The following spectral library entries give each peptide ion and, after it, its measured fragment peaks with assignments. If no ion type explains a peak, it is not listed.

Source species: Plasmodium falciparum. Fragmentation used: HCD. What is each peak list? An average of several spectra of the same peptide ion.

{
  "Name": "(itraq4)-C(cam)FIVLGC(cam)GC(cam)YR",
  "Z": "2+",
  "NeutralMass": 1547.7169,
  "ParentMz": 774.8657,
  "m_z": [133.044,136.076,145.109,158.093,175.120,277.147,305.142,321.157,424.217,452.211,537.302,555.237,565.296,664.364,755.264,772.290,885.375,984.443,1097.528,1244.596],
  "intensity": [16,66,100,14,58,49,94,13,17,93,28,13,91,42,12,68,73,76,33,42],
  "annotation": ["Imm-C(cam)","Imm-Y","whole tag","y1-NH3","y1","a1","b1","y2-NH3","a2","b2","a3","y4","b3","b4","y6-NH3","y6","y7","y8","y9","y10"]
}
Probability: 0.99

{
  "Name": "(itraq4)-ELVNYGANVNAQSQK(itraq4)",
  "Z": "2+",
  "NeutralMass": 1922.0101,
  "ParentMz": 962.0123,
  "m_z": [136.076,145.108,214.119,246.157,274.152,291.215,359.241,387.236,401.264,402.246,419.274,458.310,468.294,486.305,488.296,506.306,572.354,582.339,583.321,600.348,616.354,617.338,634.365,705.402,802.421,803.412,819.443,820.436,891.469,918.513,953.501,988.492,1005.513,1032.557,1103.595,1160.615],
  "intensity": [5,21,4,20,58,44,11,86,9,19,11,30,2,72,4,65,10,3,3,100,7,18,21,45,7,6,30,41,12,12,18,3,10,16,9,28],
  "annotation": ["Imm-Y","whole tag","VN internal","a1","b1","y1","a2","b2","y2-H2O","y2-NH3","y2","a3","b3-H2O","b3","y3-H2O","y3","a4","b4-H2O","b4-NH3","b4","y4-H2O","y4-NH3","y4","y5","b6-H2O","b6-NH3","y6","b6","b7","y7","prec-NH3(2+)","b8-NH3","b8","y8","y9","y10"]
}
Probability: 0.99